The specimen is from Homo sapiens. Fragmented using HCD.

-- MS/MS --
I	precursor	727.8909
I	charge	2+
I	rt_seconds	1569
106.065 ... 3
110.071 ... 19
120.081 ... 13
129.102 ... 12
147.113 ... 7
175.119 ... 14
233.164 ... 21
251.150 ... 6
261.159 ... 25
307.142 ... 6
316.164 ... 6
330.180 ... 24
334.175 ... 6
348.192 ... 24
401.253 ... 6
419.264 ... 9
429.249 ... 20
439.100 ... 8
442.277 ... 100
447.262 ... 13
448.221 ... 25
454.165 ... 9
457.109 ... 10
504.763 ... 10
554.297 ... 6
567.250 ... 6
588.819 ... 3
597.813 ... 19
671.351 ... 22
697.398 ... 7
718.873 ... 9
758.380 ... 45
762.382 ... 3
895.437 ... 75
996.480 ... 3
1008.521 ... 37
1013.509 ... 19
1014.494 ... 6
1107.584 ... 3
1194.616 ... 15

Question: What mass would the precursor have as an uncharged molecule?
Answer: Evaluating 2 × (m/z − 1.00728) gives 1453.767 Da.

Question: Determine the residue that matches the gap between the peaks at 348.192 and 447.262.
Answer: The two peaks differ by 99.070; this matches valine (V), residue mass 99.068.

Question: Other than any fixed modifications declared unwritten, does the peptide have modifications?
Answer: No modifications to list.

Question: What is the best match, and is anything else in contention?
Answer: IFSVIHSNDPVAR, probability 99%

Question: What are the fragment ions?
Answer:
mz,ion
175.119,y1
442.277,y4
671.351,y6
758.380,y7
895.437,y8
448.221,y8(2+)
1008.521,y9
504.763,y9(2+)
1107.584,y10
554.297,y10(2+)
1194.616,y11
597.813,y11(2+)
261.159,b2
348.192,b3
447.262,b4
697.398,b6
1013.509,b9
588.819,y11-18(2+)
330.180,b3-18
429.249,b4-18
996.480,b9-17
233.164,a2
419.264,a4
718.873,parent-18(2+)
251.150,int. IH
316.164,int. FSV-18
334.175,int. FSV
454.165,int. HSND
110.071,imm. H
120.081,imm. F